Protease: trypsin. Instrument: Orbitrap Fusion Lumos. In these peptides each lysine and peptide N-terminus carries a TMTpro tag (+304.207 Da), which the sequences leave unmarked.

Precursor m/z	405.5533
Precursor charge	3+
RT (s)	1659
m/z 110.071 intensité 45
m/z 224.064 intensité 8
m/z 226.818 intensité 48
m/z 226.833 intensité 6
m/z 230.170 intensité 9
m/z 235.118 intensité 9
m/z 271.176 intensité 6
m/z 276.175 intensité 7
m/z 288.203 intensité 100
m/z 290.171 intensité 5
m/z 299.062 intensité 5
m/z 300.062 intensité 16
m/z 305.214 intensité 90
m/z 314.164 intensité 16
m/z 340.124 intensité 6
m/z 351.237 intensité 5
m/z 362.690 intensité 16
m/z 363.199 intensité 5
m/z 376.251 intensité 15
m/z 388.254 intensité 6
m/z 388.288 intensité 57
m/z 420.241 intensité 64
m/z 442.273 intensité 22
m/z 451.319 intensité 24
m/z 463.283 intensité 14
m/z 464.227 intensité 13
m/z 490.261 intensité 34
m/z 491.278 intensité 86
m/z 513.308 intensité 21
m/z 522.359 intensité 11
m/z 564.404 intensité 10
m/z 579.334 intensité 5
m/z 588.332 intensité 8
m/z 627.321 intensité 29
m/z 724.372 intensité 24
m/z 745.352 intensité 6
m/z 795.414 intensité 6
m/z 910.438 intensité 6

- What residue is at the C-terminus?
  R, arginine.

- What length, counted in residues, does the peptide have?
  The peptide is 8 residues long.

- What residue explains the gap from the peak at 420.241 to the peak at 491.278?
  Observed 71.037, residue mass 71.037, matched to alanine (A).

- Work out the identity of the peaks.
  110.071	immonium H
235.118	internal PH
271.176	y2-NH3
288.203	y2
305.214	cleaved tag
314.164	y5++
340.124	internal HSD
362.690	y6++
363.199	b4++
420.241	b1
463.283	a2
464.227	b6++
490.261	y4
491.278	b2
588.332	b3
627.321	y5
724.372	y6
795.414	y7

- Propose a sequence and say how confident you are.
  1. DAPHSDLR	98%

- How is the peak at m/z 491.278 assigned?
  m/z 491.278 represents b2, namely the first 2 residues (DA), charge 1+.

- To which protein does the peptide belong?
  Glyceraldehyde-3-phosphate dehydrogenase (gapdh, Q6MP20), residues 189 to 196.

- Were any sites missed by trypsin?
  It has none.

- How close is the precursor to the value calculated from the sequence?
  The calculated m/z equals 405.5531; accordingly, the error equals +0.4 ppm.